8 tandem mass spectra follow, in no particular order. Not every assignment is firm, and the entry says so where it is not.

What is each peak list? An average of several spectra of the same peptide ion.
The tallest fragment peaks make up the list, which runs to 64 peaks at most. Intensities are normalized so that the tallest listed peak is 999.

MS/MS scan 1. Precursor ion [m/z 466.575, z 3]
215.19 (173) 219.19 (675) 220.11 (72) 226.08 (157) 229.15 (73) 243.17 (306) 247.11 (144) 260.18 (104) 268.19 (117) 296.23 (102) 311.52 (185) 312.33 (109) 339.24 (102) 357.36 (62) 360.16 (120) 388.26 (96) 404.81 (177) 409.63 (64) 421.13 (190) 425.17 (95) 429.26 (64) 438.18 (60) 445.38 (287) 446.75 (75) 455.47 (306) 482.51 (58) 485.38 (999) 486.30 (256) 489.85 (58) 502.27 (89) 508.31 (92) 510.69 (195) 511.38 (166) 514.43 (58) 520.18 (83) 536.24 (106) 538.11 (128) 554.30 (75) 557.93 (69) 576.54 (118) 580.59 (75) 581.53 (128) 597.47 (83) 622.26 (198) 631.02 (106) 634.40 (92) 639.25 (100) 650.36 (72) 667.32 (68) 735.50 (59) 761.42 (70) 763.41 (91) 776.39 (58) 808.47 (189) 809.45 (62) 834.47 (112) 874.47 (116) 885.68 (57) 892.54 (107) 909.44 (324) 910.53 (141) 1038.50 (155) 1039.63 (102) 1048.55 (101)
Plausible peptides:
1. M(ox)VLETGEHPGALK (very strong)
Mods: oxidation on M1 | Intensity explained: 52% | Backbone bonds with an ion: 8 of 12 | Organism: Escherichia coli
Matched peaks:
215.19 (173)[?] 219.19 (675)[a2] 220.11 (72)[?] 226.08 (157)[?] 229.15 (73)[b2-H2O] 243.17 (306)[y5 2+ or y2-NH3] 247.11 (144)[b2] 260.18 (104)[y2] 268.19 (117)[?] 296.23 (102)[?] 311.52 (185)[y6 2+] 312.33 (109)[?] 339.24 (102)[?] 357.36 (62)[?] 360.16 (120)[b3] 388.26 (96)[y4] 404.81 (177)[y8 2+] 409.63 (64)[?] 421.13 (190)[?] 425.17 (95)[?] 429.26 (64)[?] 438.18 (60)[?] 445.38 (287)[?] 446.75 (75)[?] 455.47 (306)[y9 2+] 482.51 (58)[?] 485.38 (999)[y5] 486.30 (256)[y5 13C] 489.85 (58)[?] 502.27 (89)[?] 508.31 (92)[?] 510.69 (195)[?] 511.38 (166)[?] 514.43 (58)[?] 520.18 (83)[?] 536.24 (106)[?] 538.11 (128)[?] 554.30 (75)[?] 557.93 (69)[?] 576.54 (118)[y11 2+] 580.59 (75)[?] 581.53 (128)[?] 597.47 (83)[?] 622.26 (198)[y6] 631.02 (106)[?] 634.40 (92)[?] 639.25 (100)[?] 650.36 (72)[?] 667.32 (68)[?] 735.50 (59)[?] 761.42 (70)[?] 763.41 (91)[?] 776.39 (58)[b7] 808.47 (189)[y8] 809.45 (62)[y8 13C] 834.47 (112)[?] 874.47 (116)[?] 885.68 (57)[?] 892.54 (107)[?] 909.44 (324)[y9] 910.53 (141)[y9 13C] 1038.50 (155)[y10] 1039.63 (102)[y10 13C] 1048.55 (101)[?]

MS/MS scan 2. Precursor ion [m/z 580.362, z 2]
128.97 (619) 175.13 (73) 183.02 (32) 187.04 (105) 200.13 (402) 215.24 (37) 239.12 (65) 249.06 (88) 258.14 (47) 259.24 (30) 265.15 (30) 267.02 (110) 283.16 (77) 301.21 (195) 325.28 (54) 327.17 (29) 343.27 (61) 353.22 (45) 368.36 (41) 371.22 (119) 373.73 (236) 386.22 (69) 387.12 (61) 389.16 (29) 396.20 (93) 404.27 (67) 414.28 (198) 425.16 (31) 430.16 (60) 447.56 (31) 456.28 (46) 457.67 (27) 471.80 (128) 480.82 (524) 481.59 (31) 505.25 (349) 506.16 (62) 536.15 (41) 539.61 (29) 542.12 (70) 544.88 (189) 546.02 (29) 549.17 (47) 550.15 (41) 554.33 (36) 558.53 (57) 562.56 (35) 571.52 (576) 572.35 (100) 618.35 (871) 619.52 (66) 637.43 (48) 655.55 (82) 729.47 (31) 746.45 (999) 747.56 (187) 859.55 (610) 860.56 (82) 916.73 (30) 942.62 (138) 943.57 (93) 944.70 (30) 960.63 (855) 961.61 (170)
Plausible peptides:
1. AKTIKITQTR (very strong)
Mods: none | Intensity explained: 75% | Backbone bonds with an ion: 8 of 9 | Organism: Escherichia coli
Matched peaks:
128.97 (619)[?] 175.13 (73)[y1] 183.02 (32)[b2-NH3] 187.04 (105)[?] 200.13 (402)[b2] 215.24 (37)[?] 239.12 (65)[?] 249.06 (88)[?] 258.14 (47)[y2-H2O] 259.24 (30)[?] 265.15 (30)[?] 267.02 (110)[?] 283.16 (77)[b3-H2O] 301.21 (195)[b3] 325.28 (54)[?] 327.17 (29)[?] 343.27 (61)[?] 353.22 (45)[?] 368.36 (41)[?] 371.22 (119)[?] 373.73 (236)[y6 2+] 386.22 (69)[?] 387.12 (61)[?] 389.16 (29)[?] 396.20 (93)[b4-H2O] 404.27 (67)[y3] 414.28 (198)[b4] 425.16 (31)[?] 430.16 (60)[?] 447.56 (31)[?] 456.28 (46)[?] 457.67 (27)[?] 471.80 (128)[y8-H2O 2+] 480.82 (524)[y8 2+] 481.59 (31)[?] 505.25 (349)[y4] 506.16 (62)[y4 13C] 536.15 (41)[?] 539.61 (29)[?] 542.12 (70)[?] 544.88 (189)[y9 2+] 546.02 (29)[?] 549.17 (47)[?] 550.15 (41)[?] 554.33 (36)[?] 558.53 (57)[?] 562.56 (35)[?] 571.52 (576)[precursor-H2O 2+] 572.35 (100)[?] 618.35 (871)[y5] 619.52 (66)[y5 13C] 637.43 (48)[b6-H2O] 655.55 (82)[b6] 729.47 (31)[y6-NH3] 746.45 (999)[y6] 747.56 (187)[y6 13C] 859.55 (610)[y7] 860.56 (82)[y7 13C] 916.73 (30)[?] 942.62 (138)[y8-H2O] 943.57 (93)[?] 944.70 (30)[?] 960.63 (855)[y8] 961.61 (170)[y8 13C]

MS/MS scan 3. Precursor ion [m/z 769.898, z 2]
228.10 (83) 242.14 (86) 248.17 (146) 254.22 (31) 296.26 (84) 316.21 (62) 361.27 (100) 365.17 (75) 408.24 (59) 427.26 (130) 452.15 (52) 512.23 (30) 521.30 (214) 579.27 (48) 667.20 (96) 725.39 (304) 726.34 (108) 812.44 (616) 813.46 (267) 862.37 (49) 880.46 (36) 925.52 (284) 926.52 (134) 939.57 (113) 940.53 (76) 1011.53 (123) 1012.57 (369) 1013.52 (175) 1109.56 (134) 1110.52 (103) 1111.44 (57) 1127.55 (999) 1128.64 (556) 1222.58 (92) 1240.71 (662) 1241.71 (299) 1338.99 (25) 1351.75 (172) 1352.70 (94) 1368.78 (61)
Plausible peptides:
1. AVQLN(deam)SLSGFC(cam)LTK (very strong)
Mods: deamidation on N5 and carbamidomethylation on C11 | Intensity explained: 80% | Backbone bonds with an ion: 10 of 13 | Organism: Escherichia coli
Matched peaks:
228.10 (83)[?] 242.14 (86)[?] 248.17 (146)[y2] 254.22 (31)[?] 296.26 (84)[?] 316.21 (62)[?] 361.27 (100)[y3] 365.17 (75)[?] 408.24 (59)[?] 427.26 (130)[?] 452.15 (52)[?] 512.23 (30)[?] 521.30 (214)[y4] 579.27 (48)[?] 667.20 (96)[?] 725.39 (304)[y6] 726.34 (108)[y6 13C] 812.44 (616)[y7] 813.46 (267)[y7 13C] 862.37 (49)[?] 880.46 (36)[?] 925.52 (284)[y8] 926.52 (134)[y8 13C] 939.57 (113)[?] 940.53 (76)[?] 1011.53 (123)[?] 1012.57 (369)[y9] 1013.52 (175)[y9 13C] 1109.56 (134)[y10-H2O] 1110.52 (103)[?] 1111.44 (57)[?] 1127.55 (999)[y10] 1128.64 (556)[y10 13C] 1222.58 (92)[y11-H2O] 1240.71 (662)[y11] 1241.71 (299)[y11 13C] 1338.99 (25)[?] 1351.75 (172)[y12-NH3] 1352.70 (94)[y12-NH3 13C] 1368.78 (61)[y12]

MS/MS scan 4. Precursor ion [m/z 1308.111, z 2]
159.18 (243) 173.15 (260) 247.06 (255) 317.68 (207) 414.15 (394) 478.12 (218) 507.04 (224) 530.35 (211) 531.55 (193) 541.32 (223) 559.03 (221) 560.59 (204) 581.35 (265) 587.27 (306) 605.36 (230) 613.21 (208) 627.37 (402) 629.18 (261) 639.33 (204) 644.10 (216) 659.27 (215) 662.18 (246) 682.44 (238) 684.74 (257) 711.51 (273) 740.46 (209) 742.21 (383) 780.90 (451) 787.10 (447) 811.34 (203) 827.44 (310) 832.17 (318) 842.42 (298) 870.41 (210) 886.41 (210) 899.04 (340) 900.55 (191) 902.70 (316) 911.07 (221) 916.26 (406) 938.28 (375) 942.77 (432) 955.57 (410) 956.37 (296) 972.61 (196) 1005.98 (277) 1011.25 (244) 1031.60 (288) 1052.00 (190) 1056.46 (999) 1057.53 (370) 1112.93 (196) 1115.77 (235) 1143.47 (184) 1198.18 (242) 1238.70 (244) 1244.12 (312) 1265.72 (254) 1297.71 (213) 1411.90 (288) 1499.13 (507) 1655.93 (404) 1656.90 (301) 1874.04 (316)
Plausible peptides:
1. DAN(deam)GIN(deam)SNATSASLQLTQSIFDMSK (moderate)
2. DAN(deam)GINSN(deam)ATSASLQLTQSIFDMSK (very weak)
The peaks do not settle the modification site.
Organism: Escherichia coli
Matched peaks for the leading candidate:
159.18 (243)[a2] 173.15 (260)[?] 247.06 (255)[?] 317.68 (207)[?] 414.15 (394)[?] 478.12 (218)[?] 507.04 (224)[?] 530.35 (211)[?] 531.55 (193)[?] 541.32 (223)[?] 559.03 (221)[?] 560.59 (204)[?] 581.35 (265)[?] 587.27 (306)[b6] 605.36 (230)[?] 613.21 (208)[?] 627.37 (402)[y5] 629.18 (261)[?] 639.33 (204)[?] 644.10 (216)[?] 659.27 (215)[?] 662.18 (246)[?] 682.44 (238)[?] 684.74 (257)[?] 711.51 (273)[?] 740.46 (209)[y6] 742.21 (383)[?] 780.90 (451)[?] 787.10 (447)[?] 811.34 (203)[?] 827.44 (310)[y7] 832.17 (318)[?] 842.42 (298)[b9-NH3] 870.41 (210)[?] 886.41 (210)[?] 899.04 (340)[?] 900.55 (191)[?] 902.70 (316)[?] 911.07 (221)[?] 916.26 (406)[?] 938.28 (375)[?] 942.77 (432)[?] 955.57 (410)[y8] 956.37 (296)[y8 13C] 972.61 (196)[?] 1005.98 (277)[?] 1011.25 (244)[?] 1031.60 (288)[?] 1052.00 (190)[?] 1056.46 (999)[y9] 1057.53 (370)[y9 13C] 1112.93 (196)[?] 1115.77 (235)[?] 1143.47 (184)[?] 1198.18 (242)[?] 1238.70 (244)[?] 1244.12 (312)[?] 1265.72 (254)[?] 1297.71 (213)[y11] 1411.90 (288)[?] 1499.13 (507)[?] 1655.93 (404)[y15] 1656.90 (301)[y15 13C] 1874.04 (316)[?]

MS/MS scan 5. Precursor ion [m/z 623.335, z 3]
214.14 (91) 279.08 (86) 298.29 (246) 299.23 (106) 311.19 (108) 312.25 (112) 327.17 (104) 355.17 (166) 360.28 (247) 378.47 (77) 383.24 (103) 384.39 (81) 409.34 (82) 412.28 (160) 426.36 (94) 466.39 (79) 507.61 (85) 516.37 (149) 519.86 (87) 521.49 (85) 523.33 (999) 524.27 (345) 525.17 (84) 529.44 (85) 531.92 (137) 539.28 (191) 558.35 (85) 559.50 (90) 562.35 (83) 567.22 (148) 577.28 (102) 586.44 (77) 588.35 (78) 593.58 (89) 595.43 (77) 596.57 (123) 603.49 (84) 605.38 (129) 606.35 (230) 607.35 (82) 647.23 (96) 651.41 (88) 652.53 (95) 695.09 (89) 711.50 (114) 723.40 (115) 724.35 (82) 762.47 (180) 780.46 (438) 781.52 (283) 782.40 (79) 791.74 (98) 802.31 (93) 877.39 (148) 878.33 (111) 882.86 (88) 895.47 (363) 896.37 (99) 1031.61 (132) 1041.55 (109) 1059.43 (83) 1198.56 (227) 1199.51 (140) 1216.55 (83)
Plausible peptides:
1. LAIIQLGTYDGTVYNAR (very strong)
Mods: none | Intensity explained: 41% | Backbone bonds with an ion: 7 of 16 | Organism: Escherichia coli
Matched peaks:
214.14 (91)[?] 279.08 (86)[?] 298.29 (246)[b3] 299.23 (106)[?] 311.19 (108)[?] 312.25 (112)[?] 327.17 (104)[?] 355.17 (166)[?] 360.28 (247)[y3] 378.47 (77)[?] 383.24 (103)[?] 384.39 (81)[?] 409.34 (82)[?] 412.28 (160)[?] 426.36 (94)[?] 466.39 (79)[?] 507.61 (85)[?] 516.37 (149)[?] 519.86 (87)[?] 521.49 (85)[?] 523.33 (999)[y4] 524.27 (345)[y4 13C] 525.17 (84)[?] 529.44 (85)[?] 531.92 (137)[?] 539.28 (191)[?] 558.35 (85)[?] 559.50 (90)[?] 562.35 (83)[?] 567.22 (148)[?] 577.28 (102)[?] 586.44 (77)[?] 588.35 (78)[?] 593.58 (89)[?] 595.43 (77)[?] 596.57 (123)[?] 603.49 (84)[?] 605.38 (129)[y5-NH3] 606.35 (230)[?] 607.35 (82)[?] 647.23 (96)[?] 651.41 (88)[?] 652.53 (95)[b6] 695.09 (89)[?] 711.50 (114)[?] 723.40 (115)[y6] 724.35 (82)[?] 762.47 (180)[y7-H2O] 780.46 (438)[y7] 781.52 (283)[y7 13C] 782.40 (79)[?] 791.74 (98)[?] 802.31 (93)[?] 877.39 (148)[?] 878.33 (111)[?] 882.86 (88)[?] 895.47 (363)[y8] 896.37 (99)[y8 13C] 1031.61 (132)[?] 1041.55 (109)[y9-NH3] 1059.43 (83)[?] 1198.56 (227)[?] 1199.51 (140)[?] 1216.55 (83)[y11]

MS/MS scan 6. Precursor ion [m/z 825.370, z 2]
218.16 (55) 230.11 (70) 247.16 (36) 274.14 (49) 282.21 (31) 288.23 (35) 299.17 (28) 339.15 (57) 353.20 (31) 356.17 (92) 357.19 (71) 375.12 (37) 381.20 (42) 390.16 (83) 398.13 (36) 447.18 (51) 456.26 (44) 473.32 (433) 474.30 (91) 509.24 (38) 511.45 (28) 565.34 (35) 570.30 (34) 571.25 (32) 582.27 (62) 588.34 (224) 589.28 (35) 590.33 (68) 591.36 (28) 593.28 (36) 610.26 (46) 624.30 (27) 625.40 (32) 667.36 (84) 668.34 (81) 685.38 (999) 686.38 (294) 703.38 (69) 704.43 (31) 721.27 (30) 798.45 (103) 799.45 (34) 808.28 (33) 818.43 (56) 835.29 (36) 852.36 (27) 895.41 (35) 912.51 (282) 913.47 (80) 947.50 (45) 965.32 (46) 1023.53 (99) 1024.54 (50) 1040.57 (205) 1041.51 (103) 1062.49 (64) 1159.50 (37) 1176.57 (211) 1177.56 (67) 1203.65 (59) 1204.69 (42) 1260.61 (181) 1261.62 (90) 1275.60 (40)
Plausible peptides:
1. NDC(cam)GYQNLPN(deam)GQIR (very strong)
Mods: carbamidomethylation on C3 and deamidation on N10 | Intensity explained: 75% | Backbone bonds with an ion: 10 of 13 | Organism: Escherichia coli
Matched peaks:
218.16 (55)[?] 230.11 (70)[b2] 247.16 (36)[?] 274.14 (49)[?] 282.21 (31)[?] 288.23 (35)[y2] 299.17 (28)[?] 339.15 (57)[?] 353.20 (31)[?] 356.17 (92)[?] 357.19 (71)[?] 375.12 (37)[?] 381.20 (42)[?] 390.16 (83)[b3] 398.13 (36)[?] 447.18 (51)[b4] 456.26 (44)[y4-NH3] 473.32 (433)[y4] 474.30 (91)[y4 13C] 509.24 (38)[?] 511.45 (28)[?] 565.34 (35)[?] 570.30 (34)[y5-H2O] 571.25 (32)[?] 582.27 (62)[a5] 588.34 (224)[y5] 589.28 (35)[y5 13C] 590.33 (68)[?] 591.36 (28)[?] 593.28 (36)[b5-NH3] 610.26 (46)[b5] 624.30 (27)[?] 625.40 (32)[?] 667.36 (84)[y6-H2O] 668.34 (81)[?] 685.38 (999)[y6] 686.38 (294)[y6 13C] 703.38 (69)[?] 704.43 (31)[?] 721.27 (30)[b6-NH3] 798.45 (103)[y7] 799.45 (34)[y7 13C] 808.28 (33)[?] 818.43 (56)[?] 835.29 (36)[b7-NH3] 852.36 (27)[b7] 895.41 (35)[y8-NH3] 912.51 (282)[y8] 913.47 (80)[y8 13C] 947.50 (45)[b8-H2O] 965.32 (46)[b8] 1023.53 (99)[y9-NH3] 1024.54 (50)[y9-NH3 13C] 1040.57 (205)[y9] 1041.51 (103)[y9 13C] 1062.49 (64)[b9] 1159.50 (37)[b10-H2O] 1176.57 (211)[?] 1177.56 (67)[?] 1203.65 (59)[y10] 1204.69 (42)[y10 13C] 1260.61 (181)[y11] 1261.62 (90)[y11 13C] 1275.60 (40)[?]

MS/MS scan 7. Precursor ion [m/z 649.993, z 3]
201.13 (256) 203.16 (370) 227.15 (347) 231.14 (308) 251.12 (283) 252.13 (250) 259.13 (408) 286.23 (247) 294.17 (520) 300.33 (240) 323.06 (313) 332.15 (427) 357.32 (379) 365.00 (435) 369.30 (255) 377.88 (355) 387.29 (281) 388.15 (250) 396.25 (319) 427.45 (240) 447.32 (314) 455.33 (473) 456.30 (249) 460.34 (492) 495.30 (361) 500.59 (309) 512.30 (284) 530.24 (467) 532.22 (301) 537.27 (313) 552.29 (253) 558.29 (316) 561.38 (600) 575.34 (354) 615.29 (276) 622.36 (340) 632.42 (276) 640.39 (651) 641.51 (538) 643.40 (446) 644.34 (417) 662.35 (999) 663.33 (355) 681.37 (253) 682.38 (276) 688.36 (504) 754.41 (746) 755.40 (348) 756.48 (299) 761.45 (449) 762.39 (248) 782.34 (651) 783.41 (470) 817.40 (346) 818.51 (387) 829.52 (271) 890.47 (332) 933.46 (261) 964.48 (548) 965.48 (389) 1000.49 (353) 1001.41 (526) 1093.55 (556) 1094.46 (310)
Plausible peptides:
1. FAPALNVSEEEVTTGLDR (strong)
Mods: none | Intensity explained: 21% | Backbone bonds with an ion: 7 of 17 | Organism: Escherichia coli
Matched peaks:
201.13 (256)[b2-H2O] 203.16 (370)[?] 227.15 (347)[?] 231.14 (308)[?] 251.12 (283)[?] 252.13 (250)[?] 259.13 (408)[?] 286.23 (247)[?] 294.17 (520)[?] 300.33 (240)[?] 323.06 (313)[?] 332.15 (427)[?] 357.32 (379)[?] 365.00 (435)[?] 369.30 (255)[b4-H2O] 377.88 (355)[?] 387.29 (281)[b4] 388.15 (250)[?] 396.25 (319)[?] 427.45 (240)[?] 447.32 (314)[?] 455.33 (473)[?] 456.30 (249)[?] 460.34 (492)[y4] 495.30 (361)[?] 500.59 (309)[?] 512.30 (284)[?] 530.24 (467)[b10 2+] 532.22 (301)[?] 537.27 (313)[?] 552.29 (253)[?] 558.29 (316)[?] 561.38 (600)[y5] 575.34 (354)[?] 615.29 (276)[?] 622.36 (340)[?] 632.42 (276)[?] 640.39 (651)[?] 641.51 (538)[?] 643.40 (446)[?] 644.34 (417)[?] 662.35 (999)[y6] 663.33 (355)[y6 13C] 681.37 (253)[?] 682.38 (276)[?] 688.36 (504)[?] 754.41 (746)[?] 755.40 (348)[?] 756.48 (299)[?] 761.45 (449)[y7] 762.39 (248)[y7 13C] 782.34 (651)[?] 783.41 (470)[?] 817.40 (346)[y15 2+] 818.51 (387)[?] 829.52 (271)[?] 890.47 (332)[y8] 933.46 (261)[?] 964.48 (548)[?] 965.48 (389)[?] 1000.49 (353)[?] 1001.41 (526)[?] 1093.55 (556)[?] 1094.46 (310)[?]

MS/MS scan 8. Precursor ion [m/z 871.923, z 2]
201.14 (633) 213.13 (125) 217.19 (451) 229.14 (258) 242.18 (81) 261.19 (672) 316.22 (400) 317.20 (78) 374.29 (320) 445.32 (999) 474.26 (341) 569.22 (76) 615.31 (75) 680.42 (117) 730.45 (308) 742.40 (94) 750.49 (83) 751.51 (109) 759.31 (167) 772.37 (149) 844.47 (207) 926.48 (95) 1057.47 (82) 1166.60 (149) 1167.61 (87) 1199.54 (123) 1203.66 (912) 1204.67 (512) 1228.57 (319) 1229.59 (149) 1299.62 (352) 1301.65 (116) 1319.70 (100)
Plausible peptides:
1. Q(pyro)LAEDPFN(deam)NWVALNK (strong)
2. Q(pyro)LAEDPFNN(deam)WVALNK (very weak)
The peaks do not settle the modification site.
Mods: cyclisation to pyroglutamate on Q1 and deamidation on N8 | Intensity explained: 48% | Backbone bonds with an ion: 7 of 14 | Organism: Escherichia coli
Matched peaks for the leading candidate:
201.14 (633)[?] 213.13 (125)[?] 217.19 (451)[?] 229.14 (258)[?] 242.18 (81)[?] 261.19 (672)[y2] 316.22 (400)[?] 317.20 (78)[?] 374.29 (320)[y3] 445.32 (999)[y4] 474.26 (341)[?] 569.22 (76)[?] 615.31 (75)[?] 680.42 (117)[?] 730.45 (308)[y6] 742.40 (94)[?] 750.49 (83)[?] 751.51 (109)[?] 759.31 (167)[?] 772.37 (149)[?] 844.47 (207)[y7] 926.48 (95)[?] 1057.47 (82)[?] 1166.60 (149)[?] 1167.61 (87)[?] 1199.54 (123)[b10] 1203.66 (912)[y10] 1204.67 (512)[y10 13C] 1228.57 (319)[?] 1229.59 (149)[?] 1299.62 (352)[?] 1301.65 (116)[y11-NH3] 1319.70 (100)[?]

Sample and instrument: The analysed material came from Escherichia coli. Fragmentation type: HCD. Fragment masses are of low resolution, good to about 0.5 m/z.